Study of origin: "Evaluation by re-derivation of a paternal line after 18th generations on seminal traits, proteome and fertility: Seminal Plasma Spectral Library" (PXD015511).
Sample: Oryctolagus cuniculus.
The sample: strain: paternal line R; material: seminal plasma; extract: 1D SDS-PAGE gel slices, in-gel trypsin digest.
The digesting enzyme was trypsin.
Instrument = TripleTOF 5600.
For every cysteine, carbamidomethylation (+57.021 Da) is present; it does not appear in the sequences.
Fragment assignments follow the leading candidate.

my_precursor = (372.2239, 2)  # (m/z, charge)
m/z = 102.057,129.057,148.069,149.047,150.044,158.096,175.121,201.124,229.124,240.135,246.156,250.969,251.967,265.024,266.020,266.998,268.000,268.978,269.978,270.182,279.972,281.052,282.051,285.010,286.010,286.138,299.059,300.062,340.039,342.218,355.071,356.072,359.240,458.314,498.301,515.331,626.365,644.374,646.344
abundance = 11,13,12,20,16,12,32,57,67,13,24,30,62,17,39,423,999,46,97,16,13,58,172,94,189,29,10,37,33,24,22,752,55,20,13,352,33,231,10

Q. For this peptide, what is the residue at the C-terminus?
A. It is arginine (R).

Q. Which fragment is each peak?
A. 175.12 is y1; 246.16 is y2; 359.24 is y3; 458.31 is y4; 515.33 is y5; 644.37 is y6; 286.14 is b3; 498.30 is b5; 342.22 is y3-NH3; 626.37 is y6-H2O; 201.12 is a2; 270.18 is internal GVL; 102.06 is E immonium

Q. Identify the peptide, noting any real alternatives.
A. VEGVLAR
Posterior probability: 0.99
Could also be: none

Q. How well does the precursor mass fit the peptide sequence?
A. The calculated m/z equals 372.2241; accordingly, the error equals -0.7 ppm.